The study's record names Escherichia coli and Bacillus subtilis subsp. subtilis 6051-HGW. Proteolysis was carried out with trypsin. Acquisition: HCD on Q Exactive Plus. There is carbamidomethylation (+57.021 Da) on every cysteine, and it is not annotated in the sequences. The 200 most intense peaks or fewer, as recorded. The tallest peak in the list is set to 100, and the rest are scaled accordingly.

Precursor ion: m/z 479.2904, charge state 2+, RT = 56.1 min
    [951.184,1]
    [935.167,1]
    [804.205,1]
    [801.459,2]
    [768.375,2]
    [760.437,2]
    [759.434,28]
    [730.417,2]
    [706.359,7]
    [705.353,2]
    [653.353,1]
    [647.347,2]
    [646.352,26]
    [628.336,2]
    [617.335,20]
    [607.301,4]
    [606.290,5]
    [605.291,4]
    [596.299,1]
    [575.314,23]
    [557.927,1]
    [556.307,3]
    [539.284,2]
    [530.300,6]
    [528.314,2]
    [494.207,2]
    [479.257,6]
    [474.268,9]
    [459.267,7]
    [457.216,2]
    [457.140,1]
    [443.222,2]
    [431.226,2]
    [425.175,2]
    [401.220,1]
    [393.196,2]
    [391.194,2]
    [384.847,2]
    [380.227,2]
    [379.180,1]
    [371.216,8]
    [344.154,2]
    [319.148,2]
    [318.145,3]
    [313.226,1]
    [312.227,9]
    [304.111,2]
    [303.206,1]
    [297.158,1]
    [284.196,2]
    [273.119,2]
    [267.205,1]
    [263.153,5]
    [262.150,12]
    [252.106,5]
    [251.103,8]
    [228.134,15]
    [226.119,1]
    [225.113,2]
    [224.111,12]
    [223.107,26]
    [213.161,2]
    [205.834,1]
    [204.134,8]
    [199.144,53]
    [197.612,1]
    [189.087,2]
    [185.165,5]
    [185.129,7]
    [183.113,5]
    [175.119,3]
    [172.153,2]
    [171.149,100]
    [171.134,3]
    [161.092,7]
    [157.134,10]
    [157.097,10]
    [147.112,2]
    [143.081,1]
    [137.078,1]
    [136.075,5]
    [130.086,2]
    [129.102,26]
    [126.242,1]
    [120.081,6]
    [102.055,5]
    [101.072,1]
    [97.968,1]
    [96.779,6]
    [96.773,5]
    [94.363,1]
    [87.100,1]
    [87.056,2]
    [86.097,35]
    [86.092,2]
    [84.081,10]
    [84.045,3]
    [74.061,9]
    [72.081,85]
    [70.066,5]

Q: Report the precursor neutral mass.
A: 956.566 Da = 2 × (m/z − 1.00728).

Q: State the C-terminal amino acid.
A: K (lysine).

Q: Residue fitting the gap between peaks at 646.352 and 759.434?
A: Between the peaks lies a gap of 113.082, matching leucine or isoleucine (L/I), for which the residue mass is 113.084.

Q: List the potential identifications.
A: VVLATGNVGK (very high)

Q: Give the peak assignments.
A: 72.081 immonium V, 74.061 immonium T, 84.081 immonium K-NH3, 86.097 immonium L/I, 87.056 immonium N, 87.100 immonium L/I isotope, 129.102 y1-H2O, 130.086 y1-NH3, 147.112 y1, 157.134 internal LA-CO, 171.149 a2, 172.153 a2 isotope, 185.129 internal LA, 185.165 internal VL-CO, 199.144 b2, 204.134 y2, 213.161 internal VL, 273.119 internal TGN, 284.196 internal VLA, 303.206 y3, 312.227 b3, 344.154 internal ATGN, 371.216 y8-H2O(2+), 380.227 y8(2+), 474.268 y5, 575.314 y6, 628.336 y7-H2O, 646.352 y7, 759.434 y8, 760.437 y8 isotope
Probably mixed in: GVALSAGVQR (2+, m/z 479.28): 157.097 b2, 175.119 y1, 228.134 b3, 459.267 y4, 556.307 b7, 617.335 y6, 730.417 y7, 801.459 y8